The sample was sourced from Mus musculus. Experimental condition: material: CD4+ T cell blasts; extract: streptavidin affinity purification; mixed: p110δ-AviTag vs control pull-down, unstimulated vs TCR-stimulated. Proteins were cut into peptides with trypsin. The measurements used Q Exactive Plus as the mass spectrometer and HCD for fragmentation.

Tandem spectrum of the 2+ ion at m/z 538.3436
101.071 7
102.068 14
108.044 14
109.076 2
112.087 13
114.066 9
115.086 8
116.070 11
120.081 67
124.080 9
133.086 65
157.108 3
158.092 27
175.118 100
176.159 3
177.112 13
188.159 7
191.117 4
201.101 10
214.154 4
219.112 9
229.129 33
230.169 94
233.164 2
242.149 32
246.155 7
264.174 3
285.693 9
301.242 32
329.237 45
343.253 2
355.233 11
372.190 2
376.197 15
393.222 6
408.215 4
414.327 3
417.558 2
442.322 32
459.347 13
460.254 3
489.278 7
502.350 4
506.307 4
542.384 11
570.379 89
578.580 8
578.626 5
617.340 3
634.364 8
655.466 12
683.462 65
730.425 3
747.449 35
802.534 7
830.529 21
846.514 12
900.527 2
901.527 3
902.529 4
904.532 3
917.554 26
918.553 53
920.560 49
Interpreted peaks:
- 175.118: y(1)
- 246.155: y(2)
- 393.222: y(3)
- 506.307: y(4)
- 634.364: y(5)
- 747.449: y(6)
- 329.237: b(1)
- 442.322: b(2)
- 570.379: b(3)
- 683.462: b(4)
- 830.529: b(5)
- 157.108: y(1)-H2O
- 158.092: y(1)-NH3
- 229.129: y(2)-NH3
- 376.197: y(3)-NH3
- 489.278: y(4)-NH3
- 617.340: y(5)-NH3
- 730.425: y(6)-NH3
- 301.242: a(1)
- 414.327: a(2)
- 542.384: a(3)
- 655.466: a(4)
- 802.534: a(5)
- 191.117: int. FA-CO
- 214.154: int. LQ-CO
- 219.112: int. FA
- 242.149: int. LQ
- 355.233: int. LQL
- 460.254: int. QLFA
- 101.071: immonium Q
- 112.087: immonium R-NH3
- 120.081: immonium F
- 230.169: cleaved tag
Rank 1: [TMT6plex]-VLQLFAR 99%
Precursor mass error: -2.4 ppm
Backbone bonds with an ion: 6 of 6
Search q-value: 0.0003
Organism: Mus musculus
Precursor neutral mass: 1074.673 Da
Stretches of unproven order: none